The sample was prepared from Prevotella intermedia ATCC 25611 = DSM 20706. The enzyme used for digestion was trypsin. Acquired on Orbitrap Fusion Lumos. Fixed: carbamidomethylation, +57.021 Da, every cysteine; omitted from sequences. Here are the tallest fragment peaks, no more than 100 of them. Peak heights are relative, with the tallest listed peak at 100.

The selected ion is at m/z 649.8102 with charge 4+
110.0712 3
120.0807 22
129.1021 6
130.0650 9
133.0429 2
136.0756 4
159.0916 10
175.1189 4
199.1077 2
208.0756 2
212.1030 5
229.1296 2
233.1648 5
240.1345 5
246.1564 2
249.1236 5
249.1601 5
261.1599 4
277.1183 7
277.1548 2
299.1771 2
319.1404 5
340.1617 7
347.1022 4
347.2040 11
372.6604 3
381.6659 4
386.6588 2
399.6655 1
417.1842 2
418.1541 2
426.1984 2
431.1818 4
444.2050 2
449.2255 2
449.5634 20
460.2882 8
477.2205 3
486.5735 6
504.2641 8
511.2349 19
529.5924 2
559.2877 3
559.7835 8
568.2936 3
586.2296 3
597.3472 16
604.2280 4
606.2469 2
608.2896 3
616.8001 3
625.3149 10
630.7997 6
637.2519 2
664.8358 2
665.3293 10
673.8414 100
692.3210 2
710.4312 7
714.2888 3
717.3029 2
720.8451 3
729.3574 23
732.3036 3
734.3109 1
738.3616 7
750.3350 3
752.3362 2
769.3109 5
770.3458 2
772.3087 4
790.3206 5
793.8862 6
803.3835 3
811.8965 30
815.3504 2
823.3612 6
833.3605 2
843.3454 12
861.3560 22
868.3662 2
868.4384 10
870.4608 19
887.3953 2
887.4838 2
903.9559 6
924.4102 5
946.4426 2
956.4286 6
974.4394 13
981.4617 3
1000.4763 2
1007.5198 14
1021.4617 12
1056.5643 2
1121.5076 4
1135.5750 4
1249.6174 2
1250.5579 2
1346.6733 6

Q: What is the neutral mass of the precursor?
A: A neutral mass of 2595.212 Da follows from (m/z − 1.00728) × 4.

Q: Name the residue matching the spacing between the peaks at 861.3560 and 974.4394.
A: The spacing comes out at 113.0834. That corresponds to leucine or isoleucine (L/I), residue mass 113.0841.

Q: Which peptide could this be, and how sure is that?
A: EKGECWAIFEPNQHCIHITAR (prob. 99%)

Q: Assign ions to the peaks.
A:
110.0712 H immonium
120.0807 F immonium
133.0429 C(cam) immonium
159.0916 W immonium
175.1189 y1
212.1030 int PN
229.1296 y2-NH3
233.1648 int IF-CO
240.1345 b2-H2O
246.1564 y2
249.1236 int FE-CO
261.1599 int IF
277.1183 int FE
299.1771 y5^2
340.1617 int PNQ
347.1022 int GEC
347.2040 y3
386.6588 b6-H2O^2
418.1541 int CWA
426.1984 b4-H2O
431.1818 b7^2
444.2050 b4
449.5634 y11^3
460.2882 y4
477.2205 int PNQH
504.2641 y8^2
559.2877 y9-H2O^2
559.7835 y9-NH3^2
568.2936 y9^2
586.2296 b5-H2O
597.3472 y5
616.8001 y10-NH3^2
625.3149 y10^2
637.2519 int PNQHC
664.8358 y11-H2O^2
665.3293 y11-NH3^2
673.8414 y11^2
710.4312 y6
729.3574 y12-H2O^2
738.3616 y12^2
750.3350 int PNQHCI
772.3087 b6-H2O
790.3206 b6
803.3835 y13-NH3^2
811.8965 y13^2
833.3605 a7
843.3454 b7-H2O
861.3560 b7
868.4384 y14^2
870.4608 y7
903.9559 y15^2
946.4426 a8
956.4286 b8-H2O
974.4394 b8
1007.5198 y8
1121.5076 b9
1135.5750 y9
1249.6174 y10
1250.5579 b10
1346.6733 y11
Probably co-isolated: LYPTMDDSSLR/2 at m/z 649.31, with b2 277.1548, y6 692.3210, y7 823.3612, y8 924.4102, y9 1021.4617